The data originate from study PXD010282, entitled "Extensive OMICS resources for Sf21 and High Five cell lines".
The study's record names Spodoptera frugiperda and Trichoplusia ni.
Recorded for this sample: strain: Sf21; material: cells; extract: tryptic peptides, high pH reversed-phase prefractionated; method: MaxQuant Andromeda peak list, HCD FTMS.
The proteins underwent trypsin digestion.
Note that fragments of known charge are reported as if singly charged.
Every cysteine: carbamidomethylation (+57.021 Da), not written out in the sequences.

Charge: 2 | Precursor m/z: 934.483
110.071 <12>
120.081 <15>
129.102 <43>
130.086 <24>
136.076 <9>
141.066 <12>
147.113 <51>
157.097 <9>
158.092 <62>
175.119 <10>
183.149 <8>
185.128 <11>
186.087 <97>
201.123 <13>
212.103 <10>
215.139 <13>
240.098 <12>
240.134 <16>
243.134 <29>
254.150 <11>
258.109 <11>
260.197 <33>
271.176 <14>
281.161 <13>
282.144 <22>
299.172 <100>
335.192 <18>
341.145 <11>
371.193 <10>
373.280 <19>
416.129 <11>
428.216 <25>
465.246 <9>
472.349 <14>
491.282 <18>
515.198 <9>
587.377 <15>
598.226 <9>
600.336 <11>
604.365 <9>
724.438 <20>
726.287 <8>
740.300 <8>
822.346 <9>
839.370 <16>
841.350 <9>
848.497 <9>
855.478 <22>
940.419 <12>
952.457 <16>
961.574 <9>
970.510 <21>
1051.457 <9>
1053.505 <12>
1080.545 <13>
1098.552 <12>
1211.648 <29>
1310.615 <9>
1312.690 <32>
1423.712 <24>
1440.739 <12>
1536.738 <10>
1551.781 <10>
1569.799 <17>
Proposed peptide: NALEQTLQDMHDVLLK
Estimated confidence: very strong, 99%
Modifications: none | Calculated monoisotopic mass: 1866.9509 Da | Organism: Spodoptera frugiperda | Measured neutral mass: 1866.951 Da | Order not shown by the fragments: N1-A2
Annotated peaks: imm. H 110.071; y1-18 129.102; y1-17 130.086; y1 147.113; a2 158.092; int(AL) 185.128; b2 186.087; int(TL) 215.139; int(EQ-18) 240.098; int(LE) 243.134; int(EQ) 258.109; y2 260.197; a3 271.176; b3-18 281.161; b3-17 282.144; b3 299.172; int(LEQ) 371.193; y3 373.280; b4 428.216; int(HDVL) 465.246; y4 472.349; y5 587.377; y6 724.438; y7 855.478; y8 970.510; y9-18 1080.545; y9 1098.552; y10 1211.648; y11 1312.690; y12-17 1423.712; y12 1440.739; y13-18 1551.781; y13 1569.799